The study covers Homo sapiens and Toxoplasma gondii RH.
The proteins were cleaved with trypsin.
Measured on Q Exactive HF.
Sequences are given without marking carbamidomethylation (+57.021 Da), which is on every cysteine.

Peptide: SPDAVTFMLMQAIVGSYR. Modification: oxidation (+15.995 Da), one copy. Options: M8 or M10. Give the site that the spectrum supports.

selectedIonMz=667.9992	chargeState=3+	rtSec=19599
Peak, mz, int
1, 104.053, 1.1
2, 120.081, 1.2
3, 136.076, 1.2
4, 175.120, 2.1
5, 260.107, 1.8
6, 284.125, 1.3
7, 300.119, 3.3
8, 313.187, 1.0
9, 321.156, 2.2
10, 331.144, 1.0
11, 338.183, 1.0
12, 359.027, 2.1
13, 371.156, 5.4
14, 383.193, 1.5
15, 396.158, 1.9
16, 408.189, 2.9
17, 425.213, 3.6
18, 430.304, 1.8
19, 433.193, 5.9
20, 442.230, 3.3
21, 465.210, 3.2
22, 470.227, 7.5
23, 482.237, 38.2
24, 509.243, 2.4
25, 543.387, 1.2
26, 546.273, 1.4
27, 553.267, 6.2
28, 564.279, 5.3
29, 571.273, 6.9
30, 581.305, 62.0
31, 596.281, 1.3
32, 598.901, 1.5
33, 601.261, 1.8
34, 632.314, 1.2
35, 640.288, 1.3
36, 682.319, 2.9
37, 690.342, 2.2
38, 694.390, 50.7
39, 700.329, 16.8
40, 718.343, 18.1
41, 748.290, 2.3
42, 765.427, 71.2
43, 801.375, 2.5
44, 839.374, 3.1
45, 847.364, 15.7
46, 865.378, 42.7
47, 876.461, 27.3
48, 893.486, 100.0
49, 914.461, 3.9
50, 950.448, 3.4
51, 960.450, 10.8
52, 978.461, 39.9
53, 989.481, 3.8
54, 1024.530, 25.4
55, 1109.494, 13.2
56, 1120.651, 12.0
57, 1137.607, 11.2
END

The modification sits at M8, so the peptide is SPDAVTFM(+15.99)LMQAIVGSYR. What is seen for b8 at 865.378, b9 at 978.461 and y9 at 1024.530 fits M8 and does not fit M10.

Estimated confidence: 99%
Explained peaks: 104.053 immonium M | 120.081 immonium F | 136.076 immonium Y | 175.120 y1 | 260.107 int. MQ | 284.125 int. PDA | 300.119 b3 | 313.187 int. QAI | 321.156 y2-NH3 | 331.144 int. MQA | 338.183 y2 | 371.156 b4 | 383.193 int. PDAV | 396.158 int. TFM(+15.99) | 408.189 y3-NH3 | 425.213 y3 | 442.230 a5 | 465.210 y4-NH3 | 470.227 b5 | 482.237 y4 | 509.243 int. TFM(+15.99)L | 553.267 b6-H2O | 564.279 y5-NH3 | 571.273 b6 | 581.305 y5 | 694.390 y6 | 700.329 b7-H2O | 718.343 b7 | 765.427 y7 | 801.375 b8-CH4SO | 847.364 b8-H2O | 865.378 b8 | 876.461 y8-NH3 | 893.486 y8 | 914.461 b9-CH4SO | 960.450 b9-H2O | 978.461 b9 | 1024.530 y9 | 1109.494 b10 | 1137.607 y10